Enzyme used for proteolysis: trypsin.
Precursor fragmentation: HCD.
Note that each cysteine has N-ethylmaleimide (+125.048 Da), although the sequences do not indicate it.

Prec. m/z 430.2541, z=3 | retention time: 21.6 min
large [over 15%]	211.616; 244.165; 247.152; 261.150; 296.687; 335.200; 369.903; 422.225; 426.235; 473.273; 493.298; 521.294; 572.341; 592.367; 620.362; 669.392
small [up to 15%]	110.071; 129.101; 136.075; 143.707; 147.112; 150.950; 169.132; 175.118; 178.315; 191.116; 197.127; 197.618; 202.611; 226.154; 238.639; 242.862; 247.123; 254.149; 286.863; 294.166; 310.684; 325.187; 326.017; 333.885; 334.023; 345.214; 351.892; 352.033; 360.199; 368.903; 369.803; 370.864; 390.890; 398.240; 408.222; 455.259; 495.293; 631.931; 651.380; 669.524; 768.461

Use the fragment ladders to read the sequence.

Neutral precursor mass: 1287.740 Da, from m/z 430.2541 at charge 3+.

y series from the C-terminal end, starting value H2O + H+ (19.018):
y1 147.112: +128.094 = K
y2 244.165: +97.053 = P
y3 345.214: +101.049 = T
y ion 473.273: +128.059 = possibly Q, or A + G (order not shown)
y ion 572.341: +99.068 = V
y ion 669.392: +97.051 = P
y ion 768.461: +99.069 = V
Interval from the last y ion to the full peptide (MH+): 520.29 = a gap that this step does not resolve

Series: b; read from: N-terminus; start: a proton (1.007):
b2 294.166: +293.159 = possibly H + R (order not shown)
b3 422.225: +128.059 = Q
b4 521.294: +99.069 = V
b5 620.362: +99.068 = V

The steps fix [293.159 Da]QVVPV[128.059 Da]TPK, where a mass stands for residues that they leave open.

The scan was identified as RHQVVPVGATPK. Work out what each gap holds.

293.159: RH, 293.160 by calculation
128.059: GA, 128.059 by calculation
Calculated mass 1287.741 Da; observed 1287.740 Da.

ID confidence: very strong, 99%
Peak identities: 110.071 is imm(H), 129.101 is y1-H2O, 147.112 is y1, 169.132 is VP-CO internal, 197.127 is VP internal, 202.611 is b3-H2O++, 211.616 is b3++, 226.154 is y2-H2O, 244.165 is y2, 254.149 is PVG internal, 261.150 is b4++, 294.166 is b2, 310.684 is b5++, 325.187 is PVGA internal, 335.200 is y7++, 345.214 is y3, 398.240 is y4-H2O, 422.225 is b3, 426.235 is PVGAT internal, 455.259 is y5-H2O, 473.273 is y5, 493.298 is a4, 521.294 is b4, 572.341 is y6, 592.367 is a5, 620.362 is b5, 651.380 is y7-H2O, 669.392 is y7, 768.461 is y8